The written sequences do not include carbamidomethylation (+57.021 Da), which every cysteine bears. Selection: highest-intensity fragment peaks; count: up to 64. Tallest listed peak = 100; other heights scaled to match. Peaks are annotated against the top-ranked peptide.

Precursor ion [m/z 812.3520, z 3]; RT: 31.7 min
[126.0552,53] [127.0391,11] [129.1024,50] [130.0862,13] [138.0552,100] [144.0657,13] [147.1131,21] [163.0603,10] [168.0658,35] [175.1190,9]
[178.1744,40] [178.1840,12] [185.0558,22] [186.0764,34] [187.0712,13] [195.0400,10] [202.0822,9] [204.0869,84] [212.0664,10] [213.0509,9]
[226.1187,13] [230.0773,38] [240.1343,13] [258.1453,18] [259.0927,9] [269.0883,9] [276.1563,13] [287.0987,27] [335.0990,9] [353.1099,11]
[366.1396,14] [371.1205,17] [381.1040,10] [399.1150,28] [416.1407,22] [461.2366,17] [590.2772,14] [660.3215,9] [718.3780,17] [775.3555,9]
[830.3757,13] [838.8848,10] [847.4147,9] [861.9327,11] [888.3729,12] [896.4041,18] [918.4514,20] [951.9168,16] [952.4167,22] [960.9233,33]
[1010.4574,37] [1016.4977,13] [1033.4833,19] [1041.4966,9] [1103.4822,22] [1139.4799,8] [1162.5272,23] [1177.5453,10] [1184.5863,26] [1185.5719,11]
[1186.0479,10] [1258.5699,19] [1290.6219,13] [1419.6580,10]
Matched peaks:
129.1024	y1-H2O
230.0773	b2
1010.4574	y17²⁺
960.9233	y16²⁺
399.1150	b4-NH3
287.0987	b3
1162.5272	y10
416.1407	b4
952.4167	y16-NH3²⁺
1103.4822	y19²⁺
147.1131	y1
918.4514	y8
1033.4833	y9
896.4041	y15²⁺
258.1453	y2-H2O
718.3780	y6
461.2366	y4
951.9168	y16-H2O²⁺
590.2772	y5
276.1563	y2
130.0862	y1-NH3
1290.6219	y11
187.0712	int GE
212.0664	b2-H2O
1419.6580	y12
838.8848	y14²⁺
259.0927	int EE
269.0883	b3-H2O
202.0822	a2
847.4147	y7
213.0509	b2-NH3
Hits:
- DNGEVEDQEEKEDAEKENAEK: 0.99
Modifications: none
Formula: C96H151N27O47
Monoisotopic mass: 2434.0256 Da
Precursor error: +3.5 ppm
Explained intensity: 46%
Bond coverage: 17 of 20
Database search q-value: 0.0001
Measured neutral mass: 2434.034 Da
Residues the ladder does not order: D1-N2, Q8-E9, N18-A19

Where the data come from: The sample: organism: Mus musculus; material: brain; treatment: hexosaminidase. Digestion of the proteins employed trypsin. How were the spectra acquired? On Orbitrap Fusion Lumos, using HCD.